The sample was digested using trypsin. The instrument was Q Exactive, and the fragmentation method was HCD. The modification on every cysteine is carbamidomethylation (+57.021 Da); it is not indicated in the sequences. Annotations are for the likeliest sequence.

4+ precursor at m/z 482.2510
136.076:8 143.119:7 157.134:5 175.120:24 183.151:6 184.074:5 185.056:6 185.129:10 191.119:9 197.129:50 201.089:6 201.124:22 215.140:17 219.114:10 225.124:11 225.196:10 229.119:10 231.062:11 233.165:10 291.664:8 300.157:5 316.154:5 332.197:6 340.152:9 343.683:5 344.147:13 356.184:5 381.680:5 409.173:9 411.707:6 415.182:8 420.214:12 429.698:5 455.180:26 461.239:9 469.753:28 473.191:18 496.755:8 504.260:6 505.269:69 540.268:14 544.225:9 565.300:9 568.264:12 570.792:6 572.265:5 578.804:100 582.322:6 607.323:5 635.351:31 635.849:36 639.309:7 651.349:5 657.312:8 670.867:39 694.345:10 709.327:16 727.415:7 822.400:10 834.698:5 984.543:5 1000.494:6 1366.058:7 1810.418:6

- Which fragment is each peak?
  175.120 is y1, 582.322 is y4, 291.664 is y4^2+, 356.184 is y5^2+, 420.214 is y6^2+, 469.753 is y7^2+, 505.269 is y8^2+, 578.804 is y9^2+, 635.351 is y10^2+, 670.867 is y11^2+, 727.415 is y12^2+, 473.191 is b4, 657.312 is b6, 565.300 is y4-17, 694.345 is y5-17, 822.400 is y6-17, 411.707 is y6-17^2+, 461.239 is y7-17^2+, 496.755 is y8-17^2+, 225.124 is b2-18, 340.152 is b3-18, 455.180 is b4-18, 568.264 is b5-18, 639.309 is b6-18, 215.140 is a2, 157.134 is int(IA-28), 185.129 is int(IA), 191.119 is int(FA-28), 201.124 is int(ID-28), 219.114 is int(FA), 229.119 is int(ID), 231.062 is int(DD), 300.157 is int(DIA), 332.197 is int(ALF), 344.147 is int(IDD), 415.182 is int(DDIA), 635.849 is y10^2+ isotope

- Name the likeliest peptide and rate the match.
  EIDDIALFAVQEHNRR, very high

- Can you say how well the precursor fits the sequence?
  Calculation gives m/z 482.2512, hence an error of -0.3 ppm.

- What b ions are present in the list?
  b4 and b6.

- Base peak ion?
  The peak at m/z 578.804 is y9^2+: the last 9 residues (FAVQEHNRR), charge 2+.

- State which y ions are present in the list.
  y1, y4, y5, y6, y7, y8, y9, y10, y11 and y12.